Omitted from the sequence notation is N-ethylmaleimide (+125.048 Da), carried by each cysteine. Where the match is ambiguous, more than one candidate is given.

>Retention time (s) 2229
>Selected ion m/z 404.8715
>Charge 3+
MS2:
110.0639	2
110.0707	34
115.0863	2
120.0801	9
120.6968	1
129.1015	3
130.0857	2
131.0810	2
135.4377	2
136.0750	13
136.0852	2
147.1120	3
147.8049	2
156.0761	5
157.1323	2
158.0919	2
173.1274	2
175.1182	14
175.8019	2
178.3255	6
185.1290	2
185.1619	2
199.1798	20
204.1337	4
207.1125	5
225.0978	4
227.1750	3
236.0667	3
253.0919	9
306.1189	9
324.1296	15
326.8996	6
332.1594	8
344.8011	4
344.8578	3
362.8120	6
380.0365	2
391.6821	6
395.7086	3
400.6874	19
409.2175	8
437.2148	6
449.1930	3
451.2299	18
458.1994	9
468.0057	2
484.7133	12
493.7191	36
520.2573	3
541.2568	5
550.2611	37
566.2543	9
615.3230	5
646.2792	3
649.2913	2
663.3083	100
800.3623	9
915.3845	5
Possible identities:
1) ILADHPDFER (99%)
Mods: none | Precursor mass error: -0.7 ppm | Explained intensity: 77% | Bonds covered: 8 of 9 | Neutral mass: 1211.593 Da | Specificity: one end was not made by the enzyme | Order not shown by the fragments: F8-E9
Marked peaks: y5 = 663.31, y9(2+) = 550.26, y8(2+) = 493.72, H immonium = 110.07, a2 = 199.18, y6(2+) = 400.69, y3 = 451.23, int(ADH) = 324.13, y1 = 175.12, y8-H2O(2+) = 484.71, y4 = 566.25, y7(2+) = 458.20, y6 = 800.36, int(DH) = 253.09, F immonium = 120.08, y5(2+) = 332.16, int(LADH) = 437.21, y6-H2O(2+) = 391.68, y7 = 915.38, y9-H2O(2+) = 541.26, int(DH-CO) = 225.10, y7-H2O(2+) = 449.19, b2 = 227.18, y5-NH3 = 646.28, y1-NH3 = 158.09, int(LA-CO) = 157.13, int(LA) = 185.13

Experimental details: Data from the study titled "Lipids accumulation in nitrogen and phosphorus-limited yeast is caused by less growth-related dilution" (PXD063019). Species in the dataset: Yarrowia lipolytica and Rhodotorula toruloides. Sample conditions: strain: IFO0880; material: cells; method: label-free data-dependent acquisition, Orbitrap Fusion Lumos. Proteins were digested with trypsin. MS2 fragmentation method: HCD.